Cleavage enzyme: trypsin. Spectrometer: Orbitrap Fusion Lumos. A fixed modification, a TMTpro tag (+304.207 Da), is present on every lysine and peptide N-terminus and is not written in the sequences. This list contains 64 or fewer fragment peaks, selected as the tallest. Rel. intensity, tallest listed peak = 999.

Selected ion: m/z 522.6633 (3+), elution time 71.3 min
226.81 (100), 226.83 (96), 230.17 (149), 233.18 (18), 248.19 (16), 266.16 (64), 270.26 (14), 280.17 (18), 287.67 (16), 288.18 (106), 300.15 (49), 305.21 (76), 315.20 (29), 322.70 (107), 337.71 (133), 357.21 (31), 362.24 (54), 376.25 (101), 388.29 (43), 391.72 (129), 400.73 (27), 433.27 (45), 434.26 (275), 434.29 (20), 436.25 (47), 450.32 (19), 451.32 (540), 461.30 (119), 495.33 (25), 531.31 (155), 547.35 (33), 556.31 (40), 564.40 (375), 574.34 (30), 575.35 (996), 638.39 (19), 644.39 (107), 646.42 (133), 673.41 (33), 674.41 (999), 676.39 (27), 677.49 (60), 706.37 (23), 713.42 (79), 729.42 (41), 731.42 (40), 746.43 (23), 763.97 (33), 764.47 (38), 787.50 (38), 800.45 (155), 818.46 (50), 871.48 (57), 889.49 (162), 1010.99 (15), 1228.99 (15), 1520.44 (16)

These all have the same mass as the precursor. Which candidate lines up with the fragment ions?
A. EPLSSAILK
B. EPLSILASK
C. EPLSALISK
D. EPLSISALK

A.

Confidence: near certain, 99%
Matched peaks: {"451.32": "y1+", "564.40": "y2+", "677.49": "y3+", "434.26": "b1+", "531.31": "b2+", "644.39": "b3+", "731.42": "b4+", "818.46": "b5+", "889.49": "b6+", "434.29": "y1-NH3+", "713.42": "b4-H2O+", "800.45": "b5-H2O+", "871.48": "b6-H2O+", "305.21": "intact tag"}